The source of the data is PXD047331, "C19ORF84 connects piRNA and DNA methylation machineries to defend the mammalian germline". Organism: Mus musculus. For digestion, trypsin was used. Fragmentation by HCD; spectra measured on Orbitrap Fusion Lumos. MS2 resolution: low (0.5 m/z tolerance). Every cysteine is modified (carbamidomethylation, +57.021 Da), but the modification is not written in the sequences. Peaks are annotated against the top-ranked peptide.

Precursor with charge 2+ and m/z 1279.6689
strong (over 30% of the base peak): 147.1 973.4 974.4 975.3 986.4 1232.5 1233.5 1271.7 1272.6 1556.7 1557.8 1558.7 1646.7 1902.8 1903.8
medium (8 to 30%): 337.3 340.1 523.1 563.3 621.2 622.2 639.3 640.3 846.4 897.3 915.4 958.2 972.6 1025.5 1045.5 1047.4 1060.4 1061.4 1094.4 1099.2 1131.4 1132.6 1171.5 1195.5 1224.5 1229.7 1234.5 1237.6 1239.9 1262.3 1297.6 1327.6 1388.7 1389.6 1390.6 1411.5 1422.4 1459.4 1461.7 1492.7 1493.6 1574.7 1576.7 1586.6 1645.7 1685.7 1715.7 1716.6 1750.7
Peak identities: y1 +K 147.1 | y2 +W(kyn) 337.3 | y4 +LI 563.3 | y8 973.4 | y9 +S 1060.4 | y10 +A 1131.4 | y11 +T 1232.5 | y13 +GV 1388.7 | y17 1715.7 | y15-NH3 1556.7 | b4-H2O 340.1 | b7-H2O 639.3 | b9-NH3 897.3 | y11 isotope 1233.5
Sequence: AGQTVTVWAANAGVTASPPTDLIW(kyn)K - tentative
Neutral mass: 2557.323 Da